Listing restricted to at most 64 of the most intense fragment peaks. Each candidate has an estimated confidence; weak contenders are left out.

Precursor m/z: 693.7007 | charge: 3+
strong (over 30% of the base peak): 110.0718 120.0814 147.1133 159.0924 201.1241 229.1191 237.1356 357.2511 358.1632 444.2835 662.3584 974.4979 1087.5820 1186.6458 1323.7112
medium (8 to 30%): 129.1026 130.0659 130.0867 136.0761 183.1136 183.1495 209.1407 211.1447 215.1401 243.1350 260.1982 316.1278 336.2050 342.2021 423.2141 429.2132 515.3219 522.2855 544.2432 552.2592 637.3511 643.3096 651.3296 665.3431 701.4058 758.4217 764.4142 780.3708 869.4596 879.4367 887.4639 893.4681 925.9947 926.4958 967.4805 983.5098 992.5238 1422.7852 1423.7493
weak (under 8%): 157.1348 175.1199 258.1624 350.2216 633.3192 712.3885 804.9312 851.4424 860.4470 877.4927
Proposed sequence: IDLEWVHVISEGWASPLK [70%]; else IDLEWVHVLSEGWASPLK [30%]
I/L variants: identical fragment masses.
Neutral mass: 2078.080 Da
Matched peaks (first sequence): 110.0718 [imm H] | 129.1026 [y1-H2O] | 130.0867 [y1-NH3] | 147.1133 [y1] | 159.0924 [imm W] | 183.1495 [internal PL-CO] | 201.1241 [a2] | 209.1407 [internal VH-CO] | 211.1447 [internal PL] | 215.1401 [internal LE-CO] | 229.1191 [b2] | 237.1356 [internal VH] | 243.1350 [internal LE] | 258.1624 [y5 2+] | 260.1982 [y2] | 316.1278 [internal EW] | 336.2050 [internal VHV] | 342.2021 [b3] | 350.2216 [internal HVI] | 357.2511 [y3] | 358.1632 [internal DLE] | 423.2141 [internal WVH] | 429.2132 [internal LEW] | 444.2835 [y4] | 515.3219 [y5] | 522.2855 [internal WVHV] | 544.2432 [internal DLEW] | 552.2592 [internal EWVH] | 662.3584 [y12 2+] | 701.4058 [y6] | 758.4217 [y7] | 804.9312 [y14 2+] | 860.4470 [y15-H2O 2+] | 869.4596 [y15 2+] | 887.4639 [y8] | 925.9947 [y16 2+] | 926.4958 [y16 2+ isotope] | 974.4979 [y9] | 983.5098 [y17 2+] | 992.5238 [b8] | 1087.5820 [y10] | 1186.6458 [y11] | 1323.7112 [y12] | 1422.7852 [y13]

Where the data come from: The sample was digested using trypsin. The technique used to fragment the peptides was HCD.